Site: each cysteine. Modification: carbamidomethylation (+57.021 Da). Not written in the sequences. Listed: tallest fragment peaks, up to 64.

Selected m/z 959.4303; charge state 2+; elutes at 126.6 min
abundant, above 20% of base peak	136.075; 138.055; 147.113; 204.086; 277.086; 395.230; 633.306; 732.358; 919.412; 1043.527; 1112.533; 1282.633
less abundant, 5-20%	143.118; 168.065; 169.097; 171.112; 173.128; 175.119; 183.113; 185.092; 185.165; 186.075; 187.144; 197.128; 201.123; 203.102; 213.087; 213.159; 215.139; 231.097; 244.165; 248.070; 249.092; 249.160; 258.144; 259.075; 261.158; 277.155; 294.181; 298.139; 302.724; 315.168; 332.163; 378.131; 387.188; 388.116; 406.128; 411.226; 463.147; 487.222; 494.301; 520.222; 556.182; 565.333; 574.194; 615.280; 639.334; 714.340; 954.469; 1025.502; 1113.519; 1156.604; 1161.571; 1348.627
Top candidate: TEM(+15.99)EEGLSAEMEAVTFK
Chance of being right: 99%
Precursor error: +4.0 ppm
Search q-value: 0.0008
Protein's organism: Caenorhabditis elegans
Order taken from the database: T1-E2, G6-L7, E10-E12
What each peak is: 147.11: y1; 203.10: a2; 213.09: b2-H2O; 231.10: b2; 277.16: y2-NH3; 294.18: y2; 378.13: b3; 387.19: int(EGLS); 388.12: int(EM(+15.99)E-H2O); 395.23: y3; 406.13: int(EM(+15.99)E); 463.15: int(M(+15.99)EEG); 494.30: y4; 565.33: y5; 633.31: y12-NH3 2+; 954.47: y8; 1025.50: y9; 1112.53: y10; 1282.63: y12
Apparently also in the isolation window: GISCENTIPEAILDEEK [z=2] - 171.11: b2; 258.14: b3; 520.22: y4; 1043.53: y9; 1156.60: y10

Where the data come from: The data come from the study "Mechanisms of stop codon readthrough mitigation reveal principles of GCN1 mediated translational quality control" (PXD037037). Species listed for the study: Caenorhabditis elegans and Homo sapiens. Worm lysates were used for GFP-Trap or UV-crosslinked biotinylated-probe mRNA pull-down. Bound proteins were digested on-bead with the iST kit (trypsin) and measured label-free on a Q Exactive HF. Digestion of the proteins employed trypsin. Spectra were acquired by HCD fragmentation; the instrument was Q Exactive HF.